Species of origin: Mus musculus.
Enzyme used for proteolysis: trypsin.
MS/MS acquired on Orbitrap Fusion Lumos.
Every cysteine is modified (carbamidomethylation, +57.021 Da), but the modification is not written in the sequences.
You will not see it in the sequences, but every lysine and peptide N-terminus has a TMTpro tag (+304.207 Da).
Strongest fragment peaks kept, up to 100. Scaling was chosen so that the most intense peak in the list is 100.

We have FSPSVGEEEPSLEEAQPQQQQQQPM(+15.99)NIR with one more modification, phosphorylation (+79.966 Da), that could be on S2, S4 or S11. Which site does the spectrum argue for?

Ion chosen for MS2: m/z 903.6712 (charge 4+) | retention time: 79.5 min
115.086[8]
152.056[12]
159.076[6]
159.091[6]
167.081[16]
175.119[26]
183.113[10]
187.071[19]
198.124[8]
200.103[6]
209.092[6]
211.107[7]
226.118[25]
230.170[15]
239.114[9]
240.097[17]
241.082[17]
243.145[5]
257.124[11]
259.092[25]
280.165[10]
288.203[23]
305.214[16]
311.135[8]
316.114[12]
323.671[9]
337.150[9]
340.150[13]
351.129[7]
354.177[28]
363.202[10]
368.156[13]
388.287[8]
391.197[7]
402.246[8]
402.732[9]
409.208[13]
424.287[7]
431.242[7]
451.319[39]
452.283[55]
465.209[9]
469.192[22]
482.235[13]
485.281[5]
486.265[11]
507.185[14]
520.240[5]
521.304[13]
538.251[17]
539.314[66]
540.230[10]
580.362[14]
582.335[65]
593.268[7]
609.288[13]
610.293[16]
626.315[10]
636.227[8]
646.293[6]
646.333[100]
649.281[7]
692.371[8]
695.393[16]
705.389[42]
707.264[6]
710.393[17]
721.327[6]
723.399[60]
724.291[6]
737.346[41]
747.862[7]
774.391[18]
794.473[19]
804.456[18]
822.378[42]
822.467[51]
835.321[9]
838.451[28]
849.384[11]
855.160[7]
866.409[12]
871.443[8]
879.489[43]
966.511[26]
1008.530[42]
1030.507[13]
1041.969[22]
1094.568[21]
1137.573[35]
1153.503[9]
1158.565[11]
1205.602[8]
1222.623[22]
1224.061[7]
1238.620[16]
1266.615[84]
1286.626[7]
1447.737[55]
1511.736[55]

For b4 at 723.399, b5 at 822.467 and b9 at 1266.615, S11 gives a match and placement on S4 gives none. For b2 at 539.314, b4 at 723.399 and b9 at 1266.615, S11 gives a match and placement on S2 gives none. The modification resides on S11; written in full, FSPSVGEEEPS(+79.97)LEEAQPQQQQQQPM(+15.99)NIR.

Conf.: very likely, 90%
Lower-ranked matches: FSPSVGEEEPS(+79.97)LEEAQPQQQQQQP(+15.99)MNIR [long shot, 5%]
Assigned peaks (first sequence):
m/z 159.076: int GE-CO
m/z 175.119: y1
m/z 187.071: int GE
m/z 198.124: int QP-CO
m/z 200.103: int AQ
m/z 226.118: int QP
m/z 241.082: int EE-H2O
m/z 257.124: int QQ
m/z 259.092: int EE
m/z 288.203: y2
m/z 305.214: cleaved tag
m/z 316.114: int GEE
m/z 323.671: y5^2
m/z 354.177: int QPQ
m/z 402.246: y3
m/z 424.287: a1
m/z 452.283: b1
m/z 482.235: int QPQQ
m/z 485.281: y4-CH4SO
m/z 507.185: int EPS(+79.97)L
m/z 521.304: b2-H2O
m/z 539.314: b2
m/z 582.335: y5-CH4SO
m/z 610.293: int PQQQQ
m/z 636.227: int PS(+79.97)LEE
m/z 646.333: y5
m/z 705.389: b4-H2O
m/z 707.264: int PS(+79.97)LEEA
m/z 710.393: y6-CH4SO
m/z 723.399: b4
m/z 747.862: y12-NH3^2
m/z 774.391: y6
m/z 794.473: a5
m/z 804.456: b5-H2O
m/z 822.467: b5
m/z 838.451: y7-CH4SO
m/z 879.489: b6
m/z 966.511: y8-CH4SO
m/z 1008.530: b7
m/z 1030.507: y8
m/z 1094.568: y9-CH4SO
m/z 1137.573: b8
m/z 1158.565: y9
m/z 1222.623: y10-CH4SO
m/z 1238.620: a9
m/z 1266.615: b9
m/z 1286.626: y10
m/z 1447.737: y12-CH4SO
m/z 1511.736: y12